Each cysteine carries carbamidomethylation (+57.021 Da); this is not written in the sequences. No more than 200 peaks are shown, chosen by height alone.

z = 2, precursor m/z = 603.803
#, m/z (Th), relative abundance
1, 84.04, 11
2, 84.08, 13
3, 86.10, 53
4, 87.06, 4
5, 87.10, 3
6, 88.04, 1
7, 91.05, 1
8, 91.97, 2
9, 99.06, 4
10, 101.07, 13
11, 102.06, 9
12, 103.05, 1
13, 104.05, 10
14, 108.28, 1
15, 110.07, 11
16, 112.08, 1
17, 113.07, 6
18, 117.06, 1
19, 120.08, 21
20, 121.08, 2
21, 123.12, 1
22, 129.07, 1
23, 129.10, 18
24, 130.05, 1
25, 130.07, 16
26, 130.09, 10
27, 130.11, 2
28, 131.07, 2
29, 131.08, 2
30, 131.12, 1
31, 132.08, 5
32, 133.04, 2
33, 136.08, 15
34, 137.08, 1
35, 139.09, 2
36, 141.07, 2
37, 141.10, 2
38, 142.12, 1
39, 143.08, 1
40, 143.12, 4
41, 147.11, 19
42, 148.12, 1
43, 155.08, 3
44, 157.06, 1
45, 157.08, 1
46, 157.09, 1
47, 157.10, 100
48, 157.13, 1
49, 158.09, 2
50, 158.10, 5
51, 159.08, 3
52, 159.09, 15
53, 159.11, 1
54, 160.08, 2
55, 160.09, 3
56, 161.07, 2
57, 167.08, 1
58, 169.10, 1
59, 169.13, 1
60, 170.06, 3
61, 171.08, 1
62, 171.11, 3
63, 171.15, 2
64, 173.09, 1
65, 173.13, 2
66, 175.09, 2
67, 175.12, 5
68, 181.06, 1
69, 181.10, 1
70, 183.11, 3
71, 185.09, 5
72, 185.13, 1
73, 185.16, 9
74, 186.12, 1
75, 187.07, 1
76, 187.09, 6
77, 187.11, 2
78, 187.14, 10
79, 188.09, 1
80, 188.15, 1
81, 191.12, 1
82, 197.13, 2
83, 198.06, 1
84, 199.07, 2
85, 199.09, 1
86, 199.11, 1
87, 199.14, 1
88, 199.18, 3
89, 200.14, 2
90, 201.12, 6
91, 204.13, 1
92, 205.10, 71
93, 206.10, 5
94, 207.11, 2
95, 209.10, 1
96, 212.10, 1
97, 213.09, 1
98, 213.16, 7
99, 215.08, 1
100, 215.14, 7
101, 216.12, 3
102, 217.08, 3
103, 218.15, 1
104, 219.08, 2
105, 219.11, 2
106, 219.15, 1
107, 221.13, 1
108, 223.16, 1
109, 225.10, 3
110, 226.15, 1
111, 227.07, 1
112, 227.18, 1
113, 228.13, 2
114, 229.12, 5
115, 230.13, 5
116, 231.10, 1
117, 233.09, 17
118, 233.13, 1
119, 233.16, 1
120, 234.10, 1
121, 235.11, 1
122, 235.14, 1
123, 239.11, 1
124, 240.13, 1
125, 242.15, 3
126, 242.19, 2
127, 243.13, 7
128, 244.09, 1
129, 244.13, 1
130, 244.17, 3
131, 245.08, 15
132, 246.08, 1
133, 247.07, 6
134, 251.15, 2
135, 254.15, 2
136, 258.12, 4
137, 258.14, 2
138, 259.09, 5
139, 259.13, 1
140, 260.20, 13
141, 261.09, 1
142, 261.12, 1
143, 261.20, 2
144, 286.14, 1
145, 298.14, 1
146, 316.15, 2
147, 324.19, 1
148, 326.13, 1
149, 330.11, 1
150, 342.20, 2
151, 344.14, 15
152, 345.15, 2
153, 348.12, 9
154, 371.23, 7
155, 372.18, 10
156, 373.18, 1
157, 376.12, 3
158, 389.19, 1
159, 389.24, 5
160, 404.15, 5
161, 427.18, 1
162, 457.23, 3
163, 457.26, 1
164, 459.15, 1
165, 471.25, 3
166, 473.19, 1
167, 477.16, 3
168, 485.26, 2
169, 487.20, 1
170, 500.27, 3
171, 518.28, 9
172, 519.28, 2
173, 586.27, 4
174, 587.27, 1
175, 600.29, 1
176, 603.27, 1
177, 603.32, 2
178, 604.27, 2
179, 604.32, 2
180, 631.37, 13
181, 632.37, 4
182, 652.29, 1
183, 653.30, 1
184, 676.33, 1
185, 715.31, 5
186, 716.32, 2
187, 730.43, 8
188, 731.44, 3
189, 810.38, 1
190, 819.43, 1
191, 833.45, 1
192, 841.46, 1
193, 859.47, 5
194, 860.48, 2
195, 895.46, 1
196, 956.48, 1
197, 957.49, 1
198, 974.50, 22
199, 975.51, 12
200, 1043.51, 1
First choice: TMDEVIEEIK, probability 99%
PTMs: none | Calculated mass: 1205.5850 Da | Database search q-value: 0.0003 | Measured neutral mass: 1205.591 Da
Fragment assignments:
84.04 → imm E-18
84.08 → imm K-17
86.10 → imm L/I
87.10 → imm L/I 13C
88.04 → imm D
102.06 → imm E
104.05 → imm M
129.10 → y_1-18
130.09 → y_1-17
147.11 → y_1
148.12 → y_1 13C
205.10 → a_2
206.10 → a_2 13C
215.08 → b_2-18
233.09 → b_2
234.10 → b_2 13C
242.19 → y_2-18
260.20 → y_2
261.20 → y_2 13C
324.19 → int EVI-18
326.13 → int DEV-18
330.11 → b_3-18
342.20 → int EVI
344.14 → int DEV
345.15 → int DEV 13C
348.12 → b_3
371.23 → y_3-18
372.18 → int IEE
373.18 → int IEE 13C
376.12 → int MDE
389.24 → y_3
457.23 → int DEVI
459.15 → b_4-18
471.25 → int EVIE
477.16 → b_4
485.26 → int IEEI
500.27 → y_4-18
518.28 → y_4
519.28 → y_4 13C
631.37 → y_5
632.37 → y_5 13C
730.43 → y_6
731.44 → y_6 13C
841.46 → y_7-18
859.47 → y_7
860.48 → y_7 13C
956.48 → y_8-18
957.49 → y_8-18 13C
974.50 → y_8
975.51 → y_8 13C

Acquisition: Digestion: trypsin. Setup: Q Exactive, HCD.